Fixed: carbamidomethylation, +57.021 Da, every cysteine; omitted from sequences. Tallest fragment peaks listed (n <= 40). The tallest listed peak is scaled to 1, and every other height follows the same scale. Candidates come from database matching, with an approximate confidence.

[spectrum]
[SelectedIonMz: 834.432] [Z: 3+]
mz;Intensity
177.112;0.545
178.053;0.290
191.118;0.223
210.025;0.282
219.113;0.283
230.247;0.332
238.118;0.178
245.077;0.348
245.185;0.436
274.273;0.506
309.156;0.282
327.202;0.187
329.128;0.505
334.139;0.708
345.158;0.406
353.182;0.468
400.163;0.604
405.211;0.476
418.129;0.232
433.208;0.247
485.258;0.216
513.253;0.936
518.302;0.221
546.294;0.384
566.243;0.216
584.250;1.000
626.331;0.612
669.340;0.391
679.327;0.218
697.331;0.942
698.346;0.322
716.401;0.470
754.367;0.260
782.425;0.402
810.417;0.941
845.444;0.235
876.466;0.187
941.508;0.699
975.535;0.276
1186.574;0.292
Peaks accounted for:
m/z 245.185: y2 +LL
m/z 941.508: y9
m/z 219.113: b2 +FA
m/z 334.139: b3 +D
m/z 433.208: b4 +V
m/z 546.294: b5 +L
m/z 716.401: b7 +GL
m/z 845.444: b8 +E
m/z 1186.574: b11-H2O
m/z 191.118: a2
m/z 405.211: a4
m/z 518.302: a5
m/z 329.128: internal PAC
m/z 345.158: internal CAL
m/z 353.182: internal PSPA
m/z 400.163: internal PACA
m/z 513.253: internal PACAL
m/z 584.250: internal PSPACA
m/z 626.331: internal PACALL
Possible identities:
1. FADVLGLEEETLGSVPSPACALLL	90%
Modifications: only the fixed ones
Chemical formula: C112H181N25O37S
Matched intensity: 55%
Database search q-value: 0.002
Taxon: Mus musculus
Specificity: one end was not made by the enzyme
Order taken from the database: F1-A2, G6-L7, E9-V15, P16-L22

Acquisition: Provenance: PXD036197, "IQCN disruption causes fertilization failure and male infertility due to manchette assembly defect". The material is from Mus musculus. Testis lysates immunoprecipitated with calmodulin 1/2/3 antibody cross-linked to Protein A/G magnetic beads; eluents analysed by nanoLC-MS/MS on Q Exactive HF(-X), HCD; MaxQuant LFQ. Sample details: strain: C57BL/6J; material: testis; time: 8 weeks of age; extract: calmodulin immunoprecipitation eluate. Peptides were produced with trypsin as the protease. Instrument: Q Exactive HF. Note that fragments of known charge are reported as if singly charged.